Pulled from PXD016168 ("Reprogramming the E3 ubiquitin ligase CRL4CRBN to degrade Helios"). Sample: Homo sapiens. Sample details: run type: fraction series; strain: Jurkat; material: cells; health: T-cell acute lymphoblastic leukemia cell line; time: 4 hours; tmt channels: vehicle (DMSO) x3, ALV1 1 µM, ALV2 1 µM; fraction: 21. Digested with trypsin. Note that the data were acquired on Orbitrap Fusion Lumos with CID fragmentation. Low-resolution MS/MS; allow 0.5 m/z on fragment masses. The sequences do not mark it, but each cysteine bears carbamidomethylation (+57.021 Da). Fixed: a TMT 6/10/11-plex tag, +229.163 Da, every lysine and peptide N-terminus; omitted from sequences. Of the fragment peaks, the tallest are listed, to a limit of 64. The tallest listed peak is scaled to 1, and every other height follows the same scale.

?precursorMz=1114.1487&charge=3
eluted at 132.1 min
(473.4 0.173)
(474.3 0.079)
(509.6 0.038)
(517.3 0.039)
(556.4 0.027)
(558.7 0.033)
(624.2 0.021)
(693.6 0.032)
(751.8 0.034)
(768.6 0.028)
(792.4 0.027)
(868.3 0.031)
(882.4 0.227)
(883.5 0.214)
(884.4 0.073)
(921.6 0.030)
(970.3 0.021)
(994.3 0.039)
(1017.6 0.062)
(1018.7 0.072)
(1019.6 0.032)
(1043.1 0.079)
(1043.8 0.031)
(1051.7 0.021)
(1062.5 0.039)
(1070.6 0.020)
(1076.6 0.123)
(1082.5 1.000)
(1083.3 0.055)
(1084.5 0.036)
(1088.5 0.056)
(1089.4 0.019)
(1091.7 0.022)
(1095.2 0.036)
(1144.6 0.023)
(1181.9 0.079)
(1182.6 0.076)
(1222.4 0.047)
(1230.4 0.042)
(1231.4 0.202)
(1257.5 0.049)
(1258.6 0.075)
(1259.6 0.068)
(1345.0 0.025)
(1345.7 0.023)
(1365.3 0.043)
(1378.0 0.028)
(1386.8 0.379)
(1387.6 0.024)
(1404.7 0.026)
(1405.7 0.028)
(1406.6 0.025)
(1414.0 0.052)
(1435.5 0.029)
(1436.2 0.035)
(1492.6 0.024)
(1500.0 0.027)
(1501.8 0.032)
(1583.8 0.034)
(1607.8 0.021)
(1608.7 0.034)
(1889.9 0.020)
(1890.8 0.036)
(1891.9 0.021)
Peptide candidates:
1) DGDSYDPYDFSDTEEEMPQVHT[+79.9663]PK | 90%
Modifications: phosphorylation on T22 | Mass error: +1.0 ppm | Organism: Homo sapiens | Observed mass: 3339.424 Da | Order not fixed by the main ion series: D1-D3, S4-D6, P7-D9, S11-P18, Q19-T22, P23-K24
Fragment ions: b6 at 882.4 | y2 at 473.4 | y6 at 1018.7 | y7-H3PO4 at 1017.6 | b9 at 1257.5 | b3 at 517.3 | y6 isotope at 1019.6 | y4-H3PO4 at 693.6 | b10 isotope at 1405.7 | y11-H3PO4++ at 768.6 | y3-H3PO4 at 556.4 | b10 at 1404.7